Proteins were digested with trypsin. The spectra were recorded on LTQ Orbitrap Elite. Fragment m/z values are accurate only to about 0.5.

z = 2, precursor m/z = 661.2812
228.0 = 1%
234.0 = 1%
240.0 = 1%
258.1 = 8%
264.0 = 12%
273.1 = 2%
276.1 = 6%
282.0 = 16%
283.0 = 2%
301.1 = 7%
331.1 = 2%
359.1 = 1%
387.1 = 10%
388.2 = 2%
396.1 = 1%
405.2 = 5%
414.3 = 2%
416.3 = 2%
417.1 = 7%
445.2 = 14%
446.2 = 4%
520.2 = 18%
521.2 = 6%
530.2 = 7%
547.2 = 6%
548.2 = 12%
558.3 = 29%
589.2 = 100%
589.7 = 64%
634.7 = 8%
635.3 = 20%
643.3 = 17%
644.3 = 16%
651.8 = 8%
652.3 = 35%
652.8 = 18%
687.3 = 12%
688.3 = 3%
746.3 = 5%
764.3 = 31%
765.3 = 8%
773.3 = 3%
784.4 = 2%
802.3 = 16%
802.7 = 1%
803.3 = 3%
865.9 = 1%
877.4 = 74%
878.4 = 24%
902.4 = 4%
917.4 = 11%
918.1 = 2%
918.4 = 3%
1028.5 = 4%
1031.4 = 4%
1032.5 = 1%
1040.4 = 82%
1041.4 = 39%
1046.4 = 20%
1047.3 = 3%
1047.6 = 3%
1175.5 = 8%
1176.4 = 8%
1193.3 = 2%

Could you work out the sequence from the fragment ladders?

Precursor: m/z 661.2812; charge: 2+; neutral mass: 1320.548 Da.

y ladder from the C-terminus, baseline water + proton = 19.018:
y2 276.1: +257.1 = a gap consistent with A + W, or C(+57.02) + P, or E + K/Q, or R + T
y3 405.2: +129.1 = E
y4 520.2: +115.0 = D
y5 635.3: +115.1 = D
y6 764.3: +129.0 = E
y7 877.4: +113.1 = L/I
y8 1040.4: +163.0 = Y
Subtracting the last y ion from MH+: 281.2 = an unresolved gap

b ladder, read from the N-terminal end, beginning with a proton (1.007):
b 282.0: +281.0 = an unresolved gap
b 445.2: +163.2 = Y
b 558.3: +113.1 = L/I
b 687.3: +129.0 = E
b 802.3: +115.0 = D
b 917.4: +115.1 = D
b 1046.4: +129.0 = E
b 1175.5: +129.1 = E
Subtracting water and the last b ion from MH+: 128.0 = K/Q

Combined: {281.0}YLEDDEE(K/Q). These steps give only the mass of each gap. L = Leu or Ile.

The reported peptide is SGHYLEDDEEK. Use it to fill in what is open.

281.0 Da is SGH, whose residues add up to 281.112.
Whole peptide: calculated 1320.547 Da, measured 1320.548.

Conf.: 99%
Fragment annotation:
276.1	y2+
405.2	y3+
520.2	y4+
635.3	y5+
764.3	y6+
877.4	y7+
1040.4	y8+
589.2	y9++
282.0	b3+
445.2	b4+
558.3	b5+
687.3	b6+
802.3	b7+
917.4	b8+
1046.4	b9+
1175.5	b10+
258.1	y2-H2O+
387.1	y3-H2O+
746.3	y6-H2O+
264.0	b3-H2O+
784.4	b7-H2O+
1028.5	b9-H2O+
417.1	a4+
530.2	a5+
652.3	parent-H2O++
446.2	b4+ iso1
521.2	y4+ iso1
688.3	b6+ iso1
765.3	y6+ iso1
878.4	y7+ iso1
1041.4	y8+ iso1
1047.3	b9+ iso1